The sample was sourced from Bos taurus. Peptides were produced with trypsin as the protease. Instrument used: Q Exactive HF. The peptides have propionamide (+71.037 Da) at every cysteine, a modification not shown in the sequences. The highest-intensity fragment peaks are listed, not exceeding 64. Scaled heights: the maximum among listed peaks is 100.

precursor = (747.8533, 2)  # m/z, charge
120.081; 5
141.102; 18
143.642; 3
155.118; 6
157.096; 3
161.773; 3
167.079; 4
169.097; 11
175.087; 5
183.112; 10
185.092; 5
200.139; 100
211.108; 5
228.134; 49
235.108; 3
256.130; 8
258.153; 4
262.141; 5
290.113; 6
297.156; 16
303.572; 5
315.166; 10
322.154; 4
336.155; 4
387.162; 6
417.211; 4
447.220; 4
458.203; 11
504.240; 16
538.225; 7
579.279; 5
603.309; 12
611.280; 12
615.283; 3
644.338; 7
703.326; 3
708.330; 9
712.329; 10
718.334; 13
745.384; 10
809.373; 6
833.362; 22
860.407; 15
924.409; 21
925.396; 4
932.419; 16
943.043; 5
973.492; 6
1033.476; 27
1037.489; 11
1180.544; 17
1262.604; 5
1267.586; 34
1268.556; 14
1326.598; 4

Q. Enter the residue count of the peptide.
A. 13 amino acid residues.

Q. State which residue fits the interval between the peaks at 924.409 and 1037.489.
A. The interval measures 113.080 and matches leucine or isoleucine (L/I), residue mass 113.084.

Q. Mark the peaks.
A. 322.15 (y2), 538.23 (y4), 708.33 (y6), 924.41 (y8), 1037.49 (y9), 1326.60 (y11), 712.33 (y12++), 169.10 (b2), 256.13 (b3), 458.20 (b4), 644.34 (y6-CH4SO), 745.38 (y7-CH4SO), 860.41 (y8-CH4SO), 973.49 (y9-CH4SO), 611.28 (y10-H2O++), 1262.60 (y11-CH4SO), 703.33 (y12-H2O++), 141.10 (a2), 228.13 (a3)

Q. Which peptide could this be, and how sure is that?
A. APSW(+15.99)IDTGLSEM(+15.99)R
Confidence: 90%

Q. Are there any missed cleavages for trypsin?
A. No.

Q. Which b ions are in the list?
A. b2, b3 and b4.

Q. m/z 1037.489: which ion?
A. The peak at m/z 1037.489 is assigned to y9, which represents the last 9 residues (IDTGLSEMR), charge 1+.

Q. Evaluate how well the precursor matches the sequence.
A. Taking 747.8483 as the calculated m/z, the error equals +6.7 ppm.